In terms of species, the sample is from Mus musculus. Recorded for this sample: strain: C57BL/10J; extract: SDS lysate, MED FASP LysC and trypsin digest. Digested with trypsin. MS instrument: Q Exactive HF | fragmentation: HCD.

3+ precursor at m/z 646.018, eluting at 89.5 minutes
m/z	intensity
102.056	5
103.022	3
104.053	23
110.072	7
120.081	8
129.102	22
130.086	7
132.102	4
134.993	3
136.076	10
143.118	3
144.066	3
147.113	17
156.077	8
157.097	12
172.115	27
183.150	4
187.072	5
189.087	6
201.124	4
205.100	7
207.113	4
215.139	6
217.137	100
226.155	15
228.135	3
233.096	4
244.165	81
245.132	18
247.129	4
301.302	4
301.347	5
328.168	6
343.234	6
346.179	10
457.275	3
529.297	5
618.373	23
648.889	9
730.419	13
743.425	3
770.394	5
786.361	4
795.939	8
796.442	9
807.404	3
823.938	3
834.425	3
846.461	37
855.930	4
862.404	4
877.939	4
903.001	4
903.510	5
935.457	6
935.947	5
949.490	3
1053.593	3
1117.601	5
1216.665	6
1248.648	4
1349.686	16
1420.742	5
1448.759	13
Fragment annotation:
  147.113 y1
  244.165 y2
  343.234 y3
  529.297 y5
  743.425 y7
  648.889 y12++
  730.419 y13++
  795.939 y14++
  846.461 y15++
  903.001 y16++
  245.132 b2
  346.179 b3
  129.102 y1-H2O
  130.086 y1-NH3
  226.155 y2-H2O
  328.168 b3-H2O
  217.137 a2
  187.072 internal GE
  205.100 internal TM-CO
  215.139 internal IT
  233.096 internal TM
  102.056 imm(E)
  104.053 imm(M)
  136.076 imm(Y)
  796.442 y14++ 13C
  903.510 y16++ 13C
Top candidate: MITMYGNRILTLGEVPK
ID confidence: 99%
Calculated monoisotopic mass: 1935.0322 Da
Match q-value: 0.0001
Taxon: Mus musculus
Observed mass: 1935.032 Da